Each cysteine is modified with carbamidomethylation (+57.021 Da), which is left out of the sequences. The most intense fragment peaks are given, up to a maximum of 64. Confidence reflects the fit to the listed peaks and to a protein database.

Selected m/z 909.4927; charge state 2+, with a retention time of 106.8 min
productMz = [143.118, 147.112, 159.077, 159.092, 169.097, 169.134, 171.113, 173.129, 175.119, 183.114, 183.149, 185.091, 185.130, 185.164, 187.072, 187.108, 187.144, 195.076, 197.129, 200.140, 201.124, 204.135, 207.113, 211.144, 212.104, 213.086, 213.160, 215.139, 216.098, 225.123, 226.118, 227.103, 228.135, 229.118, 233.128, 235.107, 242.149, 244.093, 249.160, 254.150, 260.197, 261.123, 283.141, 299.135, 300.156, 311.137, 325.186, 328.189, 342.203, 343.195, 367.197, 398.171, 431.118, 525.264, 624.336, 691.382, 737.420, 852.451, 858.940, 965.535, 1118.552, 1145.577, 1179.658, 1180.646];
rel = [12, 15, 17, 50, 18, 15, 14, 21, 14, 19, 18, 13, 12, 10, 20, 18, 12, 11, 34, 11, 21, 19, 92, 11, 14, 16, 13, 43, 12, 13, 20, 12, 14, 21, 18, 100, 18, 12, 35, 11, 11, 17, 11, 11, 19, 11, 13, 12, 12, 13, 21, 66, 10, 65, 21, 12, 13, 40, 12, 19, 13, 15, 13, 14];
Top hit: SFYIQTLLDIVSAYGK [0.90]
Modified residues: none; Chemical formula: C86H132N18O25; Precursor error: +5.4 ppm; Backbone bonds with an ion: 11 of 15; Protein's organism: Equus caballus; Residues whose order the peaks leave open: S1-F2, I4-Q5, T6-L7, S12-A13
Peak assignments: 235.107 [b2+], 207.113 [a2+], 398.171 [b3+], 525.264 [y5+], 852.451 [y8+], 624.336 [y6+], 367.197 [y3+], 204.135 [y2+], 965.535 [y9+], 187.108 [y2-NH3+], 147.112 [y1+], 737.420 [y7+], 343.195 [int(IQT)], 1179.658 [y11+], 325.186 [int(IQT-H2O)], 342.203 [int(LLD)], 328.189 [int(DIV)]

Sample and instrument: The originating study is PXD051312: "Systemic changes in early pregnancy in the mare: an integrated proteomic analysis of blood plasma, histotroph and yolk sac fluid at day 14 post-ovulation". The sample was taken from Equus caballus. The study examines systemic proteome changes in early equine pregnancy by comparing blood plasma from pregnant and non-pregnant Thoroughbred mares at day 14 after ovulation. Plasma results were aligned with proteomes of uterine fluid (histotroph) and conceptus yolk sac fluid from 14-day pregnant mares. The proteins underwent trypsin digestion. Fragmentation was carried out by HCD.